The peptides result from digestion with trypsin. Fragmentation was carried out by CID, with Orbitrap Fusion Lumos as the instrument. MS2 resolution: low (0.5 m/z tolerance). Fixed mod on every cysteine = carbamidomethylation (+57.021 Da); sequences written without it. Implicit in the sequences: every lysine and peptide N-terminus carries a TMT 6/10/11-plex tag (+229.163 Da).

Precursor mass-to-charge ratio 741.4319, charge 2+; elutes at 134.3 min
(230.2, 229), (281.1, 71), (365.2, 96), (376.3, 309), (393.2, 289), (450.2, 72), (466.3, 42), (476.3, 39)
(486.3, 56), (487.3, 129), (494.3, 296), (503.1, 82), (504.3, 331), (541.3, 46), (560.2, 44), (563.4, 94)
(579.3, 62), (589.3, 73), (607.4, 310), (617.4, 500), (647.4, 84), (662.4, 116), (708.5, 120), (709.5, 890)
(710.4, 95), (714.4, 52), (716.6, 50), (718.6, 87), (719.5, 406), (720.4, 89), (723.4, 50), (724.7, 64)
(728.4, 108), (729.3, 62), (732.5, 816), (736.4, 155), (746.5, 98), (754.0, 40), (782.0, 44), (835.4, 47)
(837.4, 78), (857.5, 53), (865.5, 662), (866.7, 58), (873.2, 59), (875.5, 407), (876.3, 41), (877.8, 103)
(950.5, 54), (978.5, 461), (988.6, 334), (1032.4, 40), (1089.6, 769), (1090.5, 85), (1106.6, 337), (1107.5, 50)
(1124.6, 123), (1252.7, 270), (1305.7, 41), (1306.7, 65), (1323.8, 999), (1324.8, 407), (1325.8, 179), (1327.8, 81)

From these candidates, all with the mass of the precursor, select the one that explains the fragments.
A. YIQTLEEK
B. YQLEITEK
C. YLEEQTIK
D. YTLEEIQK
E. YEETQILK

D
The matched b and y ions number 4 for A, 6 for B, 5 for C, 14 for D and 4 for E.

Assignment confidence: 99%
What each peak is:
376.3 → y1
504.3 → y2
617.4 → y3
746.5 → y4
875.5 → y5
988.6 → y6
1089.6 → y7
393.2 → b1
494.3 → b2
607.4 → b3
736.4 → b4
865.5 → b5
978.5 → b6
1106.6 → b7
487.3 → y2-NH3
728.4 → y4-H2O
857.5 → y5-H2O
476.3 → b2-H2O
589.3 → b3-H2O
365.2 → a1
466.3 → a2
579.3 → a3
837.4 → a5
950.5 → a6
732.5 → parent-H2O++
729.3 → y4-H2O isotope
876.3 → y5 isotope
1090.5 → y7 isotope
1107.5 → b7 isotope